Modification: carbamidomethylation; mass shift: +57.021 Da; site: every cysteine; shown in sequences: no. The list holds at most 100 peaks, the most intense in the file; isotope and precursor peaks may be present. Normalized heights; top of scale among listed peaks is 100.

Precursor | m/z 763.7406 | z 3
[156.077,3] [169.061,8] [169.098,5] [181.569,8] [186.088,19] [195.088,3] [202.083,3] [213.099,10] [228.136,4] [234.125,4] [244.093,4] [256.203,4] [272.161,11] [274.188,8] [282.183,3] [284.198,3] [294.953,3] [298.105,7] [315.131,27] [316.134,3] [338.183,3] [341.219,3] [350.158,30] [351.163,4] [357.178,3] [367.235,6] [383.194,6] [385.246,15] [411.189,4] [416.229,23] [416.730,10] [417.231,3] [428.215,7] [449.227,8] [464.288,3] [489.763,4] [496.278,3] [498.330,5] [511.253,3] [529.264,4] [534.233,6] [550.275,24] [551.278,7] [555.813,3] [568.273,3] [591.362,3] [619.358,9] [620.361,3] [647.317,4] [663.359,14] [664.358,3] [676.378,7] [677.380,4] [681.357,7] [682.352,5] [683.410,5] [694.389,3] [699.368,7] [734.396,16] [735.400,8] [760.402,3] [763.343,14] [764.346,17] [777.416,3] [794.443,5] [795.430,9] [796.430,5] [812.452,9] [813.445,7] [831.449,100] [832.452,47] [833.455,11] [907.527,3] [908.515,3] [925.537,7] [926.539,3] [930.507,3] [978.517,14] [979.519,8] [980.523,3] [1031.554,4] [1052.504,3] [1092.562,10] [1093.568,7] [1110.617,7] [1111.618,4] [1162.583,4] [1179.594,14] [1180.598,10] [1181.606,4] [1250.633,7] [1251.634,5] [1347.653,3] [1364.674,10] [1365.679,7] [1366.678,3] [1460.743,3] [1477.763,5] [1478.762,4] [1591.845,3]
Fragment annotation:
* 156.077 = y1 +H
* 213.099 = y2 +G
* 350.158 = y3 +H
* 449.227 = y4 +V
* 550.275 = y5 +T
* 663.359 = y6 +I
* 734.396 = y7 +A
* 831.449 = y8 +P
* 416.229 = y8^2
* 978.517 = y9 +F
* 489.763 = y9^2
* 1092.562 = y10 +N
* 1179.594 = y11 +S
* 1250.633 = y12 +A
* 1364.674 = y13 +N
* 1477.763 = y14 +L
* 186.088 = b2 +AN
* 315.131 = b3 +E
* 428.215 = b4 +L
* 529.264 = b5 +T
* 699.368 = b6 +K[+42.0106]
* 812.452 = b7 +L
* 925.537 = b8 +L
* 1110.617 = b10 +NA
* 555.813 = b10^2
* 195.088 = y2-H2O
* 813.445 = y8-H2O
* 1347.653 = y13-NH3
* 1460.743 = y14-NH3
* 169.061 = b2-NH3
* 298.105 = b3-NH3
* 411.189 = b4-NH3
* 511.253 = b5-H2O
* 681.357 = b6-H2O
* 794.443 = b7-H2O
* 795.430 = b7-NH3
* 907.527 = b8-H2O
* 908.515 = b8-NH3
* 169.098 = PA internal
* 202.083 = SN internal
* 228.136 = LN internal
* 244.093 = NE internal
* 256.203 = K[+42.0106]L-CO internal
* 272.161 = TK[+42.0106] internal
* 282.183 = PAI internal
* 284.198 = K[+42.0106]L internal
* 338.183 = TVH internal
* 341.219 = LLN internal
* 357.178 = NEL internal
* 367.235 = LTK[+42.0106]-H2O internal
* 385.246 = LTK[+42.0106] internal
* 498.330 = LTK[+42.0106]L internal
* 619.358 = PAITVH internal
* 316.134 = b3 M+1
* 351.163 = y3 M+1
* 416.730 = y8^2 M+1
* 417.231 = y8^2 M+2
* 551.278 = y5 M+1
* 620.361 = PAITVH internal M+1
* 664.358 = y6 M+1
* 735.400 = y7 M+1
* 796.430 = b7-NH3 M+1
* 832.452 = y8 M+1
* 833.455 = y8 M+2
* 926.539 = b8 M+1
* 979.519 = y9 M+1
* 980.523 = y9 M+2
* 1093.568 = y10 M+1
* 1111.618 = b10 M+1
* 1180.598 = y11 M+1
* 1181.606 = y11 M+2
* 1251.634 = y12 M+1
* 1365.679 = y13 M+1
* 1366.678 = y13 M+2
* 1478.762 = y14 M+1
Candidate sequences:
1. ANELTK[+42.0106]LLNASNFPAITVHGH, probability 99%
Elemental formula: C102H161N29O31 | Monoisotopic mass: 2288.1913 Da | Mass error: +3.8 ppm | Share of listed intensity explained: 84% | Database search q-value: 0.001 | From protein: ATP-dependent RNA helicase SUB2 (SUB2, Q07478) | Location: 319-339 | Taxon: Saccharomyces cerevisiae | Observed mass: 2288.200 Da | Peptide ends: one end was not made by the enzyme | Order taken from the database: A1-N2

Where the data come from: The sample comes from Saccharomyces cerevisiae. The sample: material: cells; medium: medium lacking leucine and uracil. The proteins had been digested by trypsin. Fragmentation was carried out by HCD, with Orbitrap Eclipse as the instrument.